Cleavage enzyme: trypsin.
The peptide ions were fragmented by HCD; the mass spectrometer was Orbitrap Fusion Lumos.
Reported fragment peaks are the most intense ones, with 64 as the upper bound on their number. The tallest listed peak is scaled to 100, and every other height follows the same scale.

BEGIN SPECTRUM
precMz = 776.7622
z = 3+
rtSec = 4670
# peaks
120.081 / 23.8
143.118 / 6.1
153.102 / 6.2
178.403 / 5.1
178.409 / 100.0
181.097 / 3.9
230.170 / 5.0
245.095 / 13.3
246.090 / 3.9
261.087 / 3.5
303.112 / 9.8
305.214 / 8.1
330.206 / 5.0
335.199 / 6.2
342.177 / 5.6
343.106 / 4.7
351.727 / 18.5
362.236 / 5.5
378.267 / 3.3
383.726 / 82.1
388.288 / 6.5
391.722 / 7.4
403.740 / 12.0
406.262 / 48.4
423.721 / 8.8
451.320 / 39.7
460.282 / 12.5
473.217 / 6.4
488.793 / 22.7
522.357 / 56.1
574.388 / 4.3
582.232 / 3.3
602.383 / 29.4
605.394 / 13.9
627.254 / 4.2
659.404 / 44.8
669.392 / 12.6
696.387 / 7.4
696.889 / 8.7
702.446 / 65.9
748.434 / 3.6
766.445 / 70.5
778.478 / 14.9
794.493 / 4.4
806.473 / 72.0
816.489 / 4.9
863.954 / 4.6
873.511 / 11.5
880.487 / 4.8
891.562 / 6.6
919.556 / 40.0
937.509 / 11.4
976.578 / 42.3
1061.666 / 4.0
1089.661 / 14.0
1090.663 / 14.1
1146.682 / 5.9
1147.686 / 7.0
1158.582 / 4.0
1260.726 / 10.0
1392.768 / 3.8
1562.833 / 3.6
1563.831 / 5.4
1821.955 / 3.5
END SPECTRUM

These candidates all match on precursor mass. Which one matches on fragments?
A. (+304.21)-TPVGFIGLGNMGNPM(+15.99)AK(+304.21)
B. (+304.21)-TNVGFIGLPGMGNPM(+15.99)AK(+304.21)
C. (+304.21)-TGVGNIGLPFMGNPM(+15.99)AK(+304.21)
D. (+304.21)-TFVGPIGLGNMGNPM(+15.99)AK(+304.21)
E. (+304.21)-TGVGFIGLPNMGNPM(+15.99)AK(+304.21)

A; (+304.21)-TPVGFIGLGNMGNPM(+15.99)AK(+304.21). Matched b and y ions by option: 19 for A, 11 for B, 11 for C, 16 for D and 12 for E.

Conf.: confident
Fragment annotation:
451.320 → y(1)
522.357 → y(2)
669.392 → y(3)
335.199 → y(3)^2
766.445 → y(4)
383.726 → y(4)^2
880.487 → y(5)
937.509 → y(6)
863.954 → y(14)^2
406.262 → b(1)
602.383 → b(3)
659.404 → b(4)
806.473 → b(5)
919.556 → b(6)
976.578 → b(7)
1089.661 → b(8)
1146.682 → b(9)
1260.726 → b(10)
1562.833 → b(13)
605.394 → y(3)-64
702.446 → y(4)-64
748.434 → y(4)-18
351.727 → y(4)-64^2
816.489 → y(5)-64
873.511 → y(6)-64
378.267 → a(1)
574.388 → a(3)
778.478 → a(5)
891.562 → a(6)
1061.666 → a(8)
245.095 → PM(+15.99) internal
246.090 → NM internal
303.112 → GNM internal
342.177 → GLGN internal
120.081 → Imm-F
305.214 → whole tag
1090.663 → b(8)+i
1147.686 → b(9)+i
1563.831 → b(13)+i